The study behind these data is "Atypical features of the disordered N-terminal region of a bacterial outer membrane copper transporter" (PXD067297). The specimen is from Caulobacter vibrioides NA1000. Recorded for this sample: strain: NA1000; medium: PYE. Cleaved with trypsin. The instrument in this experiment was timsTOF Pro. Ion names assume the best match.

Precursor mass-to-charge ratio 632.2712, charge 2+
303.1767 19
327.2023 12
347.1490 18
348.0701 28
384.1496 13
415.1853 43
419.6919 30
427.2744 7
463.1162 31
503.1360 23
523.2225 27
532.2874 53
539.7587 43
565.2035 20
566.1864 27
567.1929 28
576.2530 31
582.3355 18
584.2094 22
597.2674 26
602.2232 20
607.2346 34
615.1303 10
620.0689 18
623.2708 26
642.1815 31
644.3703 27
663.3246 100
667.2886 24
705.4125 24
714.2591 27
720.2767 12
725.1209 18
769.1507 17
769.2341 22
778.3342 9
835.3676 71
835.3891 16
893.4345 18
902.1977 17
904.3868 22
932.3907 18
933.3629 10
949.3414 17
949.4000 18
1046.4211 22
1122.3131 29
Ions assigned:
303.1767,y_2 +QR
532.2874,y_5 +SAA
663.3246,y_6 +M
835.3676,y_8 +GD
949.4000,y_9 +N
932.3907,y_9-NH3
1046.4211,y_10-NH3
523.2225,y_10-H2O^2
714.2591,b_7-H2O
623.2708,precursor-H2O^2
Peptide call: EANNGDMSAAQR
Confidence: fairly high, 90%
PTMs: none | Formula: C47H78N18O21S | Calculated monoisotopic mass: 1262.5310 Da | Intensity explained: 32% | Cleavages seen: 5 of 11 | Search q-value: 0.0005 | Source protein: Acylamino-acid-releasing enzyme (CCNA_01100, A0A0H3C6H0) | Organism: Caulobacter vibrioides | Measured neutral mass: 1262.528 Da